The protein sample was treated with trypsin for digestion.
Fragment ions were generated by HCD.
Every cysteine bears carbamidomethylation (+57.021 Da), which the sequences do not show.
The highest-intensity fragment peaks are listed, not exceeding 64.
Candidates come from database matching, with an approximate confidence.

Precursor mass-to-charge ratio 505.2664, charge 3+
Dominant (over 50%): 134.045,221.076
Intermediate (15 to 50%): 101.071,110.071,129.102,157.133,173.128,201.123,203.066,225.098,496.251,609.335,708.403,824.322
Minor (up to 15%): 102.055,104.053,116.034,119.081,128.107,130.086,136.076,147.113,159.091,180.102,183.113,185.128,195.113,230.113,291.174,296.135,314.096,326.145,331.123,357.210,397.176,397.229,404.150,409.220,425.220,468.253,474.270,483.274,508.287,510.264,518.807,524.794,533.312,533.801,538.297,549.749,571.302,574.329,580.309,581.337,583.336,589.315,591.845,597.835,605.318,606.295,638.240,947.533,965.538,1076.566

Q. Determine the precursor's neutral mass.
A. The expression (m/z − 1.00728) × 3 evaluates to 1512.777 Da.

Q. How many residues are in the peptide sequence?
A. Its length is 14 residues.

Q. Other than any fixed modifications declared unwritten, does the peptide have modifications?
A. No modification to report.

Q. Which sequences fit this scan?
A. VTSHAIVKEVTQSD [secure]

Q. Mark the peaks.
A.
134.045,y1
221.076,y2
201.123,b2
496.251,b5
609.335,b6
708.403,b7
965.538,b9
483.274,b9^2
583.336,b11^2
116.034,y1-18
203.066,y2-18
331.123,y3-18
183.113,b2-18
947.533,b9-18
474.270,b9-18^2
574.329,b11-18^2
173.128,a2
468.253,a5
581.337,a6
157.133,int. AI-28
185.128,int. AI
225.098,int. SH
230.113,int. TQ
296.135,int. SHA
326.145,int. TSH
357.210,int. VKE
409.220,int. SHAI
101.071,immonium Q
102.055,immonium E
110.071,immonium H

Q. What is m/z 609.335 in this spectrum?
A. The signal at m/z 609.335 corresponds to b6, namely the first 6 residues (VTSHAI), charge 1+.